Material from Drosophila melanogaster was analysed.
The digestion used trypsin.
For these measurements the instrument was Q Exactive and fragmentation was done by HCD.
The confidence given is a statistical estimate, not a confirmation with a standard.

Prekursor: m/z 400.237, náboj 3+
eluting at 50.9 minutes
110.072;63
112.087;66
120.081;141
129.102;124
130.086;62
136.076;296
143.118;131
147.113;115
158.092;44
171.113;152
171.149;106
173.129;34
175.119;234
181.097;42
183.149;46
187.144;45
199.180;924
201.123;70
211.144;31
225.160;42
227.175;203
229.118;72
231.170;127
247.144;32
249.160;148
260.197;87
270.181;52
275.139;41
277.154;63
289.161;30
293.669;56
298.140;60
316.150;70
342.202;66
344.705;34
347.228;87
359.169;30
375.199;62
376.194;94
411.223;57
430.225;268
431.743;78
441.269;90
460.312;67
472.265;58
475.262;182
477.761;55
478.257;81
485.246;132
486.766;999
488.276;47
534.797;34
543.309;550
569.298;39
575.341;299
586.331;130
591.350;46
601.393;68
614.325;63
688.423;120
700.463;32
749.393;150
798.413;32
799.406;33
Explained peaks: y1 at 147.11; y7 2+ at 430.23; y8 2+ at 486.77; y9 2+ at 543.31; b2 at 227.18; y1-H2O at 129.10; y1-NH3 at 130.09; y2-NH3 at 201.12; y8-H2O 2+ at 477.76; y8-NH3 2+ at 478.26; y9-NH3 2+ at 534.80; a2 at 199.18; imm(F) at 120.08
Call: LILIFSM[Oxidation]FAK - 0.35
Neutral mass: 1197.689 Da